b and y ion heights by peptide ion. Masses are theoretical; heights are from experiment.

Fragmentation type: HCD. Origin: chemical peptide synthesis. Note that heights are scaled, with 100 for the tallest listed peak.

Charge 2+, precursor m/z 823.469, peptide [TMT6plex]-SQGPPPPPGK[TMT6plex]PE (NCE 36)
1201.678	6 <y10>
1144.656	8 <y9>
1047.604	21 <y8>
1044.568	3 <b9>
987.546	1 <b8>
950.551	36 <y7>
890.493	3 <b7>
853.498	38 <y6>
793.441	8 <b6>
756.445	20 <y5>
749.943	2 <b11(2+)>
701.416	100 <b10(2+)>
696.388	20 <b5>
659.393	5 <y4>
602.371	5 <y3>
599.335	36 <b4>
572.832	15 <y9(2+)>
524.305	14 <y8(2+)>
502.282	79 <b3>
475.779	14 <y7(2+)>
445.261	41 <b2>
427.253	15 <y6(2+)>
317.202	23 <b1>
245.113	7 <y2>

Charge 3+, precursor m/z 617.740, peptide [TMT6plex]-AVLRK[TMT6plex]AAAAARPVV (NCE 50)
1182.752	14 <y10>
754.457	11 <y8>
691.456	24 <b10(2+)>
669.930	26 <y11(2+)>
669.461	34 <b4>
655.937	35 <b9(2+)>
620.419	26 <b8(2+)>
584.900	19 <b7(2+)>
549.382	9 <b6(2+)>
513.360	27 <b3>
470.309	8 <y4>
400.276	71 <b2>
314.207	25 <y3>
301.207	100 <b1>
217.155	19 <y2>
118.086	5 <y1>

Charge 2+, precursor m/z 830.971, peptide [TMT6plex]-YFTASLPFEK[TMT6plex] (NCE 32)
1285.667	6 <b9>
1268.709	17 <y9>
1156.624	3 <b8>
1121.640	16 <y8>
1020.593	14 <y7>
1009.556	1 <b7>
949.556	18 <y6>
912.503	36 <b6>
862.524	12 <y5>
799.419	36 <b5>
749.440	100 <y4>
712.387	21 <b4>
652.387	4 <y3>
641.350	19 <b3>
540.302	21 <b2>
505.318	10 <y2>
393.234	33 <b1>
376.276	27 <y1>

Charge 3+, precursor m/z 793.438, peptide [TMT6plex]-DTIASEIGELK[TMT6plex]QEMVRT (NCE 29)
1017.559	50 <y16(2+)>
937.020	50 <b13(2+)>
910.493	25 <y14(2+)>
846.441	50 <b6>
808.469	50 <b11(2+)>
766.937	100 <y11(2+)>
630.366	25 <b4>
617.363	75 <y8(2+)>
506.276	50 <y4>
345.197	50 <b1>

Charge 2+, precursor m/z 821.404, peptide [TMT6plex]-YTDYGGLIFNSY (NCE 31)
1373.694	3 <b10>
1259.651	10 <b9>
1112.583	50 <b8>
999.498	100 <b7>
886.414	68 <b6>
829.393	7 <b5>
772.371	7 <b4>
609.308	21 <b3>
530.225	2 <y4>
494.281	2 <b2>
393.234	4 <b1>
383.156	3 <y3>
269.113	11 <y2>
182.081	6 <y1>

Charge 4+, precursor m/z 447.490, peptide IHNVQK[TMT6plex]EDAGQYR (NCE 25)
838.369	18 <y7>
709.326	44 <y6>
661.357	8 <b10(2+)>
632.846	16 <b9(2+)>
598.317	49 <y8(2+)>
597.327	48 <b8(2+)>
594.299	54 <y5>
539.814	26 <b7(2+)>
523.262	100 <y4>
475.293	78 <b6(2+)>
466.241	31 <y3>
464.262	37 <b4>
398.554	8 <b8(3+)>
365.193	27 <b3>
360.212	7 <b7(3+)>
338.182	46 <y2>
317.198	17 <b6(3+)>
297.653	6 <y5(2+)>
296.664	17 <b5(2+)>
251.150	37 <b2>
175.119	22 <y1>